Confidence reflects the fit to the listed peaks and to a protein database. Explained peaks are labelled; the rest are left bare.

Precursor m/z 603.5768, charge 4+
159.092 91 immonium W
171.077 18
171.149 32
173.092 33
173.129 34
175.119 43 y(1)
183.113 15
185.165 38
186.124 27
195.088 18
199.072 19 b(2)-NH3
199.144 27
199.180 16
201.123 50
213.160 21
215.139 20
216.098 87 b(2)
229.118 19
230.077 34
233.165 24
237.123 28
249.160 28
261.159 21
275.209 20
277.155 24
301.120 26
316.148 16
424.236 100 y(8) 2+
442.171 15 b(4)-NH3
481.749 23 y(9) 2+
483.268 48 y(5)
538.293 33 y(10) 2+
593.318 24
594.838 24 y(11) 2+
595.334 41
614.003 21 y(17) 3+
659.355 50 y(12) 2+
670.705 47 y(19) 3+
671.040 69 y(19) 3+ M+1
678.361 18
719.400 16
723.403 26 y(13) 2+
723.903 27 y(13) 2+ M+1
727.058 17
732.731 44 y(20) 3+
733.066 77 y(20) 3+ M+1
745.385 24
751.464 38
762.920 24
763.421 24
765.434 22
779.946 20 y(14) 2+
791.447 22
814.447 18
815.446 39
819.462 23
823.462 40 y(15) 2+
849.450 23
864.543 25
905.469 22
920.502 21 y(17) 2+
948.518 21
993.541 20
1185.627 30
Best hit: TNWGIGHSLKEILDAHRPPGGR (0.99)
Elemental formula: C106H167N35O30
Monoisotopic mass: 2410.2618 Da
Mass error: +6.7 ppm
Intensity explained: 46%
Measured neutral mass: 2410.278 Da
Order taken from the database: T1-N2, G4-I5, G6-H7, A15-R17, P18-G21

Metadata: The protease used was trypsin. Which instrument? Q Exactive.